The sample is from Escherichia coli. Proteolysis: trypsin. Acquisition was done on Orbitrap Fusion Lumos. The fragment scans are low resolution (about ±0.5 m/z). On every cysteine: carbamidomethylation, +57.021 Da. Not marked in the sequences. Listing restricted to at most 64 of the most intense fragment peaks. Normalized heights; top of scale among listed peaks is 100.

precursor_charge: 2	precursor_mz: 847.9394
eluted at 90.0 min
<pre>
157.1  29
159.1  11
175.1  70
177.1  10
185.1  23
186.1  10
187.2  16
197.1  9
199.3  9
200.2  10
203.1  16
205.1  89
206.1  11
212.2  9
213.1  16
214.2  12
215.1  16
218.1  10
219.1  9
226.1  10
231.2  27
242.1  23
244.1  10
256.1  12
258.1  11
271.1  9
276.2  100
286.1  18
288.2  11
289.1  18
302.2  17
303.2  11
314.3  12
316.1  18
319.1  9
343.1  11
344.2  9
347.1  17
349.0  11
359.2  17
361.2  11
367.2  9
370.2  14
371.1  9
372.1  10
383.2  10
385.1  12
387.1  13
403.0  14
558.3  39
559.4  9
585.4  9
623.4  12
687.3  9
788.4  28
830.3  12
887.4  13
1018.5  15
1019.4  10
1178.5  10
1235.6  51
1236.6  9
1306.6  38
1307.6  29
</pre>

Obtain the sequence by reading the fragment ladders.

With a charge of 2+, the precursor at m/z 847.9394 amounts to 1693.864 Da as a neutral molecule.

The y ladder begins at 19.018 (water plus a proton) and is read from the C-terminus:
y1 175.1: +156.1 = R
y2 303.2: +128.1 = K/Q
y? 558.3: +255.1 = a gap that may be R + V (this step gives no order)
y? 687.3: +129.0 = E
y? 788.4: +101.1 = T
y? 887.4: +99.0 = V
y? 1018.5: +131.1 = M
y? 1178.5: +160.0 = C(+57.02)
y? 1235.6: +57.1 = G
y? 1306.6: +71.0 = A
Difference between MH+ and the last y ion: 388.3 = a gap (residues unknown)

Start at 1.007 (a proton) and follow the b series from the N-terminus:
b2 205.1: +204.1 = a gap that may be F + G, or G + M(+15.99) (this step gives no order)
b3 276.2: +71.1 = A

b 276.2 plus y 1306.6 differs from the neutral mass plus two protons by 113.1 = L/I

What the steps support is <gap 204.1>ALAGCMVTE<gap 255.1>(K/Q)R; they leave the rest open. Each L may be isoleucine.

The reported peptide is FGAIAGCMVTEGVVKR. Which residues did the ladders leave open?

Gap 204.1 -> FG (204.090)
Gap 255.1 -> GVV (255.158)
The whole peptide comes to 1693.864 Da, against 1693.864 measured.

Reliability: very strong
Ion assignments: y1-H2O 157.1, y1 175.1, a2 177.1, b2 205.1, b3-H2O 258.1, b3 276.2, y2-NH3 286.1, y2 303.2, a4 361.2, y5 558.3, y5 13C 559.4, y6 687.3, y7 788.4, y8 887.4, y9 1018.5, y9 13C 1019.4, y10 1178.5, y11 1235.6, y11 13C 1236.6, y12 1306.6, y12 13C 1307.6